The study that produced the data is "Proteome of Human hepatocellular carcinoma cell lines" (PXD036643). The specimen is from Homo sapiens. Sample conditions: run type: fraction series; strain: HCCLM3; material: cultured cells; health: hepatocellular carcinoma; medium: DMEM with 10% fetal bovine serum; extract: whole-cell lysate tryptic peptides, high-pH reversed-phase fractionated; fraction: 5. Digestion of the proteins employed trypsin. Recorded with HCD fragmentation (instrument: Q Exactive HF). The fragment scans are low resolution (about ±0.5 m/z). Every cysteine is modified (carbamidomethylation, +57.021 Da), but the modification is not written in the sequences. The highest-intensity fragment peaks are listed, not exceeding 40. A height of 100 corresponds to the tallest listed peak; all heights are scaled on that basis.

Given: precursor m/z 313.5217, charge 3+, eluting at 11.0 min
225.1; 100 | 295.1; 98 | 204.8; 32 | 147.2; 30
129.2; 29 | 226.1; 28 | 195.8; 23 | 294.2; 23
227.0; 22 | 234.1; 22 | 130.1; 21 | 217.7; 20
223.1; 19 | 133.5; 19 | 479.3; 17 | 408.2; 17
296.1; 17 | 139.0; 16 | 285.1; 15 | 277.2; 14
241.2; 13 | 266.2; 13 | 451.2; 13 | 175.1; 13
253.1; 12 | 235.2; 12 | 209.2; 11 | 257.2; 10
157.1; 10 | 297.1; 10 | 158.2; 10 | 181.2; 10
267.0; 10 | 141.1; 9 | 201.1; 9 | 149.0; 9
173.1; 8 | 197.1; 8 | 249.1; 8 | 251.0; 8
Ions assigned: 204.8 = b3++ | 147.2 = y1 | 294.2 = b2 | 234.1 = y2 | 479.3 = b4 | 408.2 = b3 | 266.2 = a2 or y5++
Peptide: RHNALLSK
Probability correct: 99%
Lower-ranked matches: -
Molecular formula: C40H71N15O11
Calculated monoisotopic mass: 937.5457 Da
Source protein: Transmembrane protein 192 (TMEM192, Q8IY95)
Species: Homo sapiens
Precursor neutral mass: 937.543 Da